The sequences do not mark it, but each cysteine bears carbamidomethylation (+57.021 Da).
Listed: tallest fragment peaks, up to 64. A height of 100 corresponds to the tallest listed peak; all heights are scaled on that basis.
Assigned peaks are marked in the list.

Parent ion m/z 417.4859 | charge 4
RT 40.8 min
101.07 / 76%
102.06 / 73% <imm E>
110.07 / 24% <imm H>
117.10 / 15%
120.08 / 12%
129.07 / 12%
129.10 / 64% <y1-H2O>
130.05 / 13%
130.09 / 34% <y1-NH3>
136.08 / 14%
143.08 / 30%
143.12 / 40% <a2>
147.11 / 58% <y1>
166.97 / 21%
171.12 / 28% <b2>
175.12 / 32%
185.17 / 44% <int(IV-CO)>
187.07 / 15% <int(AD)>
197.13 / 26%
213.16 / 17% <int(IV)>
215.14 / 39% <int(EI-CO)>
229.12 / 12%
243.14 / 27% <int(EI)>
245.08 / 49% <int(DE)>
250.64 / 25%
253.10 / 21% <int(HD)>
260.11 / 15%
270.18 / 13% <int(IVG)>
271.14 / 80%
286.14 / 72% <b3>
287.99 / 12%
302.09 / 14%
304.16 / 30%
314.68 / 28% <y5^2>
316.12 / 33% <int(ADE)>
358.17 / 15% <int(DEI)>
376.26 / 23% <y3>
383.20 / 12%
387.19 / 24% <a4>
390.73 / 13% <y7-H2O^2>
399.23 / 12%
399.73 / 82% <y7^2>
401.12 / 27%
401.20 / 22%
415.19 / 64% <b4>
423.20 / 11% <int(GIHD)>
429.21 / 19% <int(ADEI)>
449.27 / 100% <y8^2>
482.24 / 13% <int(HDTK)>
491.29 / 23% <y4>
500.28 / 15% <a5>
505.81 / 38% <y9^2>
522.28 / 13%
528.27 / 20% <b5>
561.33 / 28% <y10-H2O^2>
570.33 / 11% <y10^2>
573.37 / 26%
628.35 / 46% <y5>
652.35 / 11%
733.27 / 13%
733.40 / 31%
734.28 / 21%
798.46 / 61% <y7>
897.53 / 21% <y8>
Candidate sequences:
  VADEIEIVGIHDTKK 99%
Mods: none
Molecular formula: C73H123N19O25
Error: +12.4 ppm
Backbone bonds with an ion: 11 of 14
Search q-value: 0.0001
Neutral mass: 1665.914 Da

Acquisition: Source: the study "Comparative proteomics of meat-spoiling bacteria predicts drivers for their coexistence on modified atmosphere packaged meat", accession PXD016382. The sample: material: bacterial cells; medium: meat simulation medium; time: exponential growth phase. Cleavage enzyme: trypsin. MS/MS on Q Exactive HF-X, fragmentation by HCD.